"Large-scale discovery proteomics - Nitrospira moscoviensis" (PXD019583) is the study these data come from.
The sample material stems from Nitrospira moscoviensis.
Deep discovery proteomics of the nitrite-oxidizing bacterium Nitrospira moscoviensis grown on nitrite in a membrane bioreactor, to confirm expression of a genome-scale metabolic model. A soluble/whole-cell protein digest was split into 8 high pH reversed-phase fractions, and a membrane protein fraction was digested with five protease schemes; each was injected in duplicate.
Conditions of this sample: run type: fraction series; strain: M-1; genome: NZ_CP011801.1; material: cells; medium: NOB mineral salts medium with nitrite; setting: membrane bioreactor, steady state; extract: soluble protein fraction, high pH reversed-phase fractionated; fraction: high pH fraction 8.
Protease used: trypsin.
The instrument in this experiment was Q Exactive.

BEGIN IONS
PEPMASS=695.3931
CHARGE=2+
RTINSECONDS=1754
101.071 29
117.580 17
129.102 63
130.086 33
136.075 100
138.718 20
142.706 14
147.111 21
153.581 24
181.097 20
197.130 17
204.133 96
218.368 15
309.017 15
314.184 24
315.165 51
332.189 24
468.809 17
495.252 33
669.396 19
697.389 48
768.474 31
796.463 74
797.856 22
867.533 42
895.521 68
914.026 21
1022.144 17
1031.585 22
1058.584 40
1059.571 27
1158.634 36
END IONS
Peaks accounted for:
147.111 y1
204.133 y2
332.189 y3
495.252 y4
697.389 b6
796.463 b7
895.521 b8
1058.584 b9
129.102 y1-H2O
130.086 y1-NH3
315.165 y3-NH3
669.396 a6
867.533 a8
101.071 imm(Q)
136.075 imm(Y)
Suggested sequence: VIRDNVVVYQGK (99%)
Monoisotopic mass: 1388.7776 Da | Mass error: -4.3 ppm | Matched intensity: 68% | Bonds covered: 6 of 11 | Organism: Nitrospira moscoviensis | Neutral mass: 1388.772 Da